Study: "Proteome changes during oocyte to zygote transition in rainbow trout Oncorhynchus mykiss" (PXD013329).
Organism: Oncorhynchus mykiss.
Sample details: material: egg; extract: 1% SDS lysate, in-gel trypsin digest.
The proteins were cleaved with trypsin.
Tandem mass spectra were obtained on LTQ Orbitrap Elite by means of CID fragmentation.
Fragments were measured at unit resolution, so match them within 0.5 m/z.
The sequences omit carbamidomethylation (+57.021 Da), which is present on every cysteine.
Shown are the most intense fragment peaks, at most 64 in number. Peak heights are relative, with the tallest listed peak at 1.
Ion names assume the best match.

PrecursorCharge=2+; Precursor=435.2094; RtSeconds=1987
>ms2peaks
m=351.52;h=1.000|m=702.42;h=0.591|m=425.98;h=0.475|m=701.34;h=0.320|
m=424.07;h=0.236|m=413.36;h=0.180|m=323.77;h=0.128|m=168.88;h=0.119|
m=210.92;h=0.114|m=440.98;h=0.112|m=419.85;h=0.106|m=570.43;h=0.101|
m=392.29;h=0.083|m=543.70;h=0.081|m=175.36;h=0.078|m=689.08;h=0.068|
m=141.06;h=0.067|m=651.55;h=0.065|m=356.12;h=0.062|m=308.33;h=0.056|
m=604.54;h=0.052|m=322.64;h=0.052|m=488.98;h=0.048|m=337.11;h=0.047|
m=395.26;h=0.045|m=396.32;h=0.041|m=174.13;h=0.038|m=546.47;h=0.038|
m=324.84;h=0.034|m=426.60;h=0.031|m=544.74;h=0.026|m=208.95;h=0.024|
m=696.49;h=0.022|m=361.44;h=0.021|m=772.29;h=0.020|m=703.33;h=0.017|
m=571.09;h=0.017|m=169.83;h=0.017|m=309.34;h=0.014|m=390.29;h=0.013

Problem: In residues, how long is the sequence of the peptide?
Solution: A total of 8 residues.

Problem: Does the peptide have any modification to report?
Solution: No reportable modification.

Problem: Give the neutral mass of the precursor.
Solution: Result 868.404 Da; calc: (m/z − 1.00728) × 2.

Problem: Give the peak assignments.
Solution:
a2 141.06
b2 168.88
y1 175.36
y6++ 351.52
y3 361.44
b4 395.26
parent-H2O++ 425.98
y6 701.34

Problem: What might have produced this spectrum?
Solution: PAPENADR
Reliability: 99%

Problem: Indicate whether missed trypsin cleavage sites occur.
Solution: No site was missed.

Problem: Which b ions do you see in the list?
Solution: b2 and b4.

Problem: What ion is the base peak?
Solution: For m/z 351.52, the assignment is y6++: the last 6 residues (PENADR), charge 2+.

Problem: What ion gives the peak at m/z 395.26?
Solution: The annotation at m/z 395.26 is b4, which stands for the first 4 residues (PAPE), charge 1+.